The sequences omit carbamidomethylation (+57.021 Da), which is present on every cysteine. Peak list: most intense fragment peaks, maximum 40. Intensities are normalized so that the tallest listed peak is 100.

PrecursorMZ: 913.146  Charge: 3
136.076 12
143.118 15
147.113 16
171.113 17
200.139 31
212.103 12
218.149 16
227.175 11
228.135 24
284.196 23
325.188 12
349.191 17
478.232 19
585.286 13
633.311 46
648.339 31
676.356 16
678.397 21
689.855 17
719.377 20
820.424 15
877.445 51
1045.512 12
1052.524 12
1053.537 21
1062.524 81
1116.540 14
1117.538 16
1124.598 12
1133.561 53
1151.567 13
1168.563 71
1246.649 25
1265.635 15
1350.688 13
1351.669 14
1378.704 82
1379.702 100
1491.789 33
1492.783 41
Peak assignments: 147.113 y1 | 218.149 y2 | 349.191 y3 | 478.232 y4 | 648.339 y6 | 719.377 y7 | 820.424 y8 | 877.445 y9 | 1062.524 y11 | 1133.561 y12 | 1246.649 y13 | 228.135 b2 | 678.397 b6 | 1053.537 b9 | 1168.563 b10 | 633.311 b11(2+) | 1378.704 b12 | 689.855 b12(2+) | 1491.789 b13 | 1116.540 y12-NH3 | 200.139 a2 | 143.118 int. GL-CO | 171.113 int. GL | 227.175 int. LI | 136.076 Imm-Y | 1117.538 y12-NH3+i | 1379.702 b12+i | 1492.783 b13+i
Putative IDs:
* NLTLVHPYDDPLIIAGQGTAGLEMAK | 99%
Theoretical neutral mass: 2736.4157 Da
Intensity explained: 85%
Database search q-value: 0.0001
Precursor neutral mass: 2736.416 Da
Residues the ladder does not order: N1-L2, T3-H6, P7-D9, G16-Q17, G21-L22

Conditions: The sample: organism: Metallosphaera javensis; material: whole cells; treatment: none (host monoculture). The digestion used trypsin. Instrument: Orbitrap Exploris 480, HCD.